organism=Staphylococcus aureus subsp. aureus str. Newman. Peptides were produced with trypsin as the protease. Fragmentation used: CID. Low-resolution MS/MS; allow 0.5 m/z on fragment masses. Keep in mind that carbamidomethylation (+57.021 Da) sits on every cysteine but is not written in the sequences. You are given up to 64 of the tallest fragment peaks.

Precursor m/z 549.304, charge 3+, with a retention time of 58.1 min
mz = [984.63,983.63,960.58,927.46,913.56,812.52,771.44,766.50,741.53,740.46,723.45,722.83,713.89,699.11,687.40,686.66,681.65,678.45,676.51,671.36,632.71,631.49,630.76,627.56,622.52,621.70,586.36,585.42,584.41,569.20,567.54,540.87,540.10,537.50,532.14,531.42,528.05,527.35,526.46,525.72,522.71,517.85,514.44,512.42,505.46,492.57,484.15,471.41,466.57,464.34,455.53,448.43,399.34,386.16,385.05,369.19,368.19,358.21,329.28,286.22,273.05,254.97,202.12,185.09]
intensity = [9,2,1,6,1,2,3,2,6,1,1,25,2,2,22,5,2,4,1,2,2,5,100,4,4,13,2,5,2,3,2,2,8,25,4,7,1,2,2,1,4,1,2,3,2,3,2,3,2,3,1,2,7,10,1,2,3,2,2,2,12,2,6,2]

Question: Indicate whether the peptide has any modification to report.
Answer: Yes; a heavy SILAC label on K7 and a heavy SILAC label on R15.

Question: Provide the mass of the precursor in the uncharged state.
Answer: It is 1644.890 Da, since (m/z − 1.00728) × 3 gives that value.

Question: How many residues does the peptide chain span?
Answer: Residues: 15.

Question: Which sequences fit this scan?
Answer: NSAIPLK(+8.01)DLTNTNAR(+10.01)
Posterior probability: 99%

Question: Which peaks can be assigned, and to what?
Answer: 202.12: b2; 273.05: b3; 368.19: b4-18; 386.16: b4; 471.41: y4; 531.42: b10^2+; 585.42: y5; 586.36: y5 isotope; 630.76: y11^2+; 678.45: y12-18^2+